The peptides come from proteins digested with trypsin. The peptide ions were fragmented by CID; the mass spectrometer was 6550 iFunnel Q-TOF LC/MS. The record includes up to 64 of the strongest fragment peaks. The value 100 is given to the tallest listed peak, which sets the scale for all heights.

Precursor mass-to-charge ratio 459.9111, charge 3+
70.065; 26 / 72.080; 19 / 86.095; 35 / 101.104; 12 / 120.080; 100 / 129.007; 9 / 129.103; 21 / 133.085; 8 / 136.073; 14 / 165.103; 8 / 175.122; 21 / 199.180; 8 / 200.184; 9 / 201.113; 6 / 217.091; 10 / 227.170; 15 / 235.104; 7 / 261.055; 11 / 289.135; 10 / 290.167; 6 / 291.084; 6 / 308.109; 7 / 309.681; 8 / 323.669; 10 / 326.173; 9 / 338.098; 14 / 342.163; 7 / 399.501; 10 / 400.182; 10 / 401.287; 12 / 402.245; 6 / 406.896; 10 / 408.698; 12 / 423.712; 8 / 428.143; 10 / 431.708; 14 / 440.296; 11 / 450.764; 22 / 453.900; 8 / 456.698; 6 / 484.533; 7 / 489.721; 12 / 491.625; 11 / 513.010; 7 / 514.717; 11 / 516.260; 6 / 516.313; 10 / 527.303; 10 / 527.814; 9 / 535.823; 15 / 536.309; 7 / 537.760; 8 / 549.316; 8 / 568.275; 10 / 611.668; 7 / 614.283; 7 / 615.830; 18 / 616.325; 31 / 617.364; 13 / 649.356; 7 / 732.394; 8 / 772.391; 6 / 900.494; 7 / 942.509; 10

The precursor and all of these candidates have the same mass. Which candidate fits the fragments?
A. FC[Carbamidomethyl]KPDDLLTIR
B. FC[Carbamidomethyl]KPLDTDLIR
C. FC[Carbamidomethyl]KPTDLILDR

FC[Carbamidomethyl]KPLDTDLIR, listed as B.

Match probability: 0.99
Assignments: 120.080 = imm(F) | 86.095 = imm(L/I) | 70.065 = imm(P) | 175.122 = y1 | 615.830 = y10++ | 535.823 = y9++ | 431.708 = b7++ | 617.364 = y5 | 401.287 = y3 | 942.509 = y8 | 323.669 = b5++ | 516.313 = y4 | 527.303 = y9-NH3++ | 326.173 = int. PLD | 453.900 = p-H2O+++ | 732.394 = y6 | 308.109 = b2